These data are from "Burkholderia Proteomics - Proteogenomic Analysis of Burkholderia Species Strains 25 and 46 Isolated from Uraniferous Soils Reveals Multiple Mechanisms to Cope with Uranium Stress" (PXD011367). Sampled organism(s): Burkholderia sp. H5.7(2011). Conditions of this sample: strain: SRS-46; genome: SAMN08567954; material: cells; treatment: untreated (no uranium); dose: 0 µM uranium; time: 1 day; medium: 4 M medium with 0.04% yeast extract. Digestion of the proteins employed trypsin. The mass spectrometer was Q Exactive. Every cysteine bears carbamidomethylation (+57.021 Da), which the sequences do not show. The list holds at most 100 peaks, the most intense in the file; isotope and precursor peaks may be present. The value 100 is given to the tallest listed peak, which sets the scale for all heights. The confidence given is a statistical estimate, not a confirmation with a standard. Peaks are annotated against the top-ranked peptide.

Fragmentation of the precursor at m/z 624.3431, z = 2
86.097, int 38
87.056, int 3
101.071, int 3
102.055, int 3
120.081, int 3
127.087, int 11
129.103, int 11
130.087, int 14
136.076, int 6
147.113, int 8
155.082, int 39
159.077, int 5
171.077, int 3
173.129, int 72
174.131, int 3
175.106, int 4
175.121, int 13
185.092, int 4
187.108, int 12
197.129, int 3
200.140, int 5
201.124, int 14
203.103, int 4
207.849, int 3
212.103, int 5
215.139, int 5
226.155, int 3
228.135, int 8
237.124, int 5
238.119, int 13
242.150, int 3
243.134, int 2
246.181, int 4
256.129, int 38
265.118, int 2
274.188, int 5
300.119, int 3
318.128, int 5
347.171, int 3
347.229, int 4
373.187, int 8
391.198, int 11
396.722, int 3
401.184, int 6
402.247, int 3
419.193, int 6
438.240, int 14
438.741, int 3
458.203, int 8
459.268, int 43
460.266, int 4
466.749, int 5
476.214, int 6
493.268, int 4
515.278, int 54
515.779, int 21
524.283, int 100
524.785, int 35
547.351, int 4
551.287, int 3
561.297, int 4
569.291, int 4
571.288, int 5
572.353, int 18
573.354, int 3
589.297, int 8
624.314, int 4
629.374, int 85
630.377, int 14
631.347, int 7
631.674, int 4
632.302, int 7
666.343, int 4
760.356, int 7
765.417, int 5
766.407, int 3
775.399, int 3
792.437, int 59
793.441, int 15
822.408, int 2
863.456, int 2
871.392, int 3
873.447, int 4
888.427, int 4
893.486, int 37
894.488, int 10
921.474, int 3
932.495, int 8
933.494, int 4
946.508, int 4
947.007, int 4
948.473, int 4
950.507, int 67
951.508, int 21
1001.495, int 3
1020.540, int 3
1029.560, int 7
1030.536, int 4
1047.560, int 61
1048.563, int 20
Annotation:
y1	175.121
y2	274.188
y3	402.247
y4	459.268
y5	572.353
y6	629.374
y7	792.437
y7²⁺	396.722
y8	893.486
y9	950.507
y10	1047.560
y10²⁺	524.283
b2	201.124
y9-H2O	932.495
y9-H2O²⁺	466.749
y10-NH3	1030.536
y10-H2O²⁺	515.278
b5-H2O	438.240
a2	173.129
int(PG-CO)	127.087
int(PG)	155.082
int(GT)	159.077
int(QV-CO)	200.140
int(QV)	228.135
int(TY-CO)	237.124
int(PGT-H2O)	238.119
int(PGT)	256.129
int(TY)	265.118
int(YGIG)	391.198
int(PGTY)	419.193
int(PGTYG)	476.214
int(PGTYGI)	589.297
immonium L/I	86.097
immonium Q	101.071
immonium Y	136.076
a2+i	174.131
y10-H2O²⁺+i	515.779
y10²⁺+i	524.785
y5+i	573.354
y6+i	630.377
y7+i	793.441
y8+i	894.488
y9-H2O+i	933.494
y9+i	951.508
y10+i	1048.563
Ranked matches:
- SLPGTYGIGQVR, near certain, 99%
Mods: none
Elemental formula: C55H90N16O17
Monoisotopic mass: 1246.6670 Da
Error: +3.7 ppm
Matched intensity: 80%
Backbone bonds with an ion: 10 of 11
Residues whose order the peaks leave open: S1-L2